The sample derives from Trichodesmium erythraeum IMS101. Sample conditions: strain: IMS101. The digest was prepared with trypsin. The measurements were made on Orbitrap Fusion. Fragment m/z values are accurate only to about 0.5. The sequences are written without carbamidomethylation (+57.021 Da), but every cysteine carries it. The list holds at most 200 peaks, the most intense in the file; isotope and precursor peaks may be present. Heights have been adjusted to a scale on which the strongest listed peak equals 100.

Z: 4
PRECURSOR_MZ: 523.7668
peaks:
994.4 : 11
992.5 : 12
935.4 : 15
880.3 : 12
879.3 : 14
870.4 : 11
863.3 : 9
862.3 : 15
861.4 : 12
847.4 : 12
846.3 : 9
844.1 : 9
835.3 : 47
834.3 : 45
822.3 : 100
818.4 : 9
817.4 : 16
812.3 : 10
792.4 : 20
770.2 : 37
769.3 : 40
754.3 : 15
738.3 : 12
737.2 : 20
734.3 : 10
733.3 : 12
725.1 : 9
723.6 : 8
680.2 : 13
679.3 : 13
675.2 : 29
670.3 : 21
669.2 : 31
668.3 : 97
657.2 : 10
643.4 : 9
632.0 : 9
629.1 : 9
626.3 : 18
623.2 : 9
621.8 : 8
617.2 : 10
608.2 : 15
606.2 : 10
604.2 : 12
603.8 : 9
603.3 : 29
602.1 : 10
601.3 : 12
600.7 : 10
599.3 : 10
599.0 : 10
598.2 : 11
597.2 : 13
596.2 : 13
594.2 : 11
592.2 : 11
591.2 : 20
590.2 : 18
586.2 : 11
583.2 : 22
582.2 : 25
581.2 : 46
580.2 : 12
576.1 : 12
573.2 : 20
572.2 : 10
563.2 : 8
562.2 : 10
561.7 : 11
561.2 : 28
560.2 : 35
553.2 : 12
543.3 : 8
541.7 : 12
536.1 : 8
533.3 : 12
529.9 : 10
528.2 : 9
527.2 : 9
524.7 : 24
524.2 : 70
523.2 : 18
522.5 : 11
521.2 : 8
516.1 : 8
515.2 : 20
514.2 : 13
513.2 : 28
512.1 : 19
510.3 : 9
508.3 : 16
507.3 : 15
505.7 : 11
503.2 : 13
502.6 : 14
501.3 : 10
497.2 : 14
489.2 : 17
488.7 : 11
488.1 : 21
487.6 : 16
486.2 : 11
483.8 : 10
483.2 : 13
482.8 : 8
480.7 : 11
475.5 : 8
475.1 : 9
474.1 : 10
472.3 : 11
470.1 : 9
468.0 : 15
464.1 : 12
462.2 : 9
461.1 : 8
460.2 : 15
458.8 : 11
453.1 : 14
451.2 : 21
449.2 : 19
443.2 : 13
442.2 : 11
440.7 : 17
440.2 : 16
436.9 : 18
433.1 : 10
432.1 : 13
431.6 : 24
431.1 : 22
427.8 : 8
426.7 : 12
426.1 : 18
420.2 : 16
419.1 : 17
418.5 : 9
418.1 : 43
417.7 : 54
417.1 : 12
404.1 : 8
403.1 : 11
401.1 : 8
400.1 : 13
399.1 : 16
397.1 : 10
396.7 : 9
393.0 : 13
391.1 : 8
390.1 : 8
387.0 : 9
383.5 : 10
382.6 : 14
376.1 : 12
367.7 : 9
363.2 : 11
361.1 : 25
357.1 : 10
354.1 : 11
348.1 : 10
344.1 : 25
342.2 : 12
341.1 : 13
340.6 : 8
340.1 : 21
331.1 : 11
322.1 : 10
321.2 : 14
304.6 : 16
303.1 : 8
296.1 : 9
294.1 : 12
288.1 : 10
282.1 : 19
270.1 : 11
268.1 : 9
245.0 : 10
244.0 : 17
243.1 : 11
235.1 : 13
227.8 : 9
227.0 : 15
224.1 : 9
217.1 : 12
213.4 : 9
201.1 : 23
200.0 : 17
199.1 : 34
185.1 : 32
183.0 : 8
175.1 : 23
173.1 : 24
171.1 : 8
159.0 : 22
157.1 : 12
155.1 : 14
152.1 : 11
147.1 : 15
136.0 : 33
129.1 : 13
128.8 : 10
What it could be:
- KDINHALSIETTTSGYWR [0.99]
Molecular formula: C92H142N26O30
Calculated monoisotopic mass: 2091.0385 Da
Mass error: -0.2 ppm
Intensity explained: 12%
Bonds covered: 10 of 17
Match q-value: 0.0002
From protein: RNAse R (Tery_1511, Q115M8)
Location: 267-284
Organism: Trichodesmium erythraeum
Assignments: {"136.0": "Y immonium", "159.0": "W immonium", "175.1": "y1", "244.0": "b2", "361.1": "y2", "581.2": "y4", "668.3": "y5", "669.2": "y5+i", "679.3": "b6", "769.3": "y6", "792.4": "b7", "870.4": "y7", "992.5": "b9"}